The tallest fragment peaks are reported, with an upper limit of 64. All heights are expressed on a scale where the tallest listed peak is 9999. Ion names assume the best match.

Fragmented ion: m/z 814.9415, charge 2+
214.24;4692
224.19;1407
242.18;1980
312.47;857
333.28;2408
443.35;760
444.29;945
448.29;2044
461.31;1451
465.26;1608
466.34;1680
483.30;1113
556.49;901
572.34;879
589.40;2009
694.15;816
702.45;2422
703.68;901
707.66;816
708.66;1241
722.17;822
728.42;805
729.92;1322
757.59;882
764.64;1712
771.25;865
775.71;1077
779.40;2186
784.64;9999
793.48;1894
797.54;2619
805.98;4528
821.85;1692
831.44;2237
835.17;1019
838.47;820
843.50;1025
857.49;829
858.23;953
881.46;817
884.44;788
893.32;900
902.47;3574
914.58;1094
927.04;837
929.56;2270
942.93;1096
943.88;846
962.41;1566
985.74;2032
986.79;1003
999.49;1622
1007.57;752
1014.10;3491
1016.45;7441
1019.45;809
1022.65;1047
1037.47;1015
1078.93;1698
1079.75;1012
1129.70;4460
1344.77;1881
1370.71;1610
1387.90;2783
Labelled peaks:
333.28 y2
461.31 y3
589.40 y4
702.45 y5
831.44 y6
902.47 y7
1016.45 y8
1129.70 y9
1387.90 y11
242.18 b2
444.29 y3-NH3
572.34 y4-NH3
884.44 y7-H2O
999.49 y8-NH3
1370.71 y11-NH3
224.19 b2-H2O
483.30 b4-NH3
1022.65 b9-H2O
214.24 a2
805.98 precursor-H2O(2+)
Putative peptide: QISK[Carbamyl]LNAEIQQWK
Confidence: 90%
Alternatives: none close
Formula: C72H117N21O22 | Mass error: +0.1 ppm | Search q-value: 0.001 | Protein: Myosin-3 (myo-3, P12844) | Species: Caenorhabditis elegans

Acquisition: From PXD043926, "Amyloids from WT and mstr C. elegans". The sample was obtained from Caenorhabditis elegans. Young adult worms homogenized in NP-40 lysis buffer, Benzonase-treated; insoluble pellet washed, amyloids recovered in water washes and salted out with 200 mM NaCl; trypsin and chymotrypsin digestion; Orbitrap Fusion Lumos LC-MS/MS. Recorded for this sample: strain: N2; genotype: wild type; material: whole worms; time: young adult; extract: amyloid enrichment (water-recovered, NaCl-precipitated insoluble fraction). Digest: trypsin. The peptide ions were fragmented by HCD; the mass spectrometer was Orbitrap Fusion Lumos. Fragment masses are of low resolution, good to about 0.5 m/z.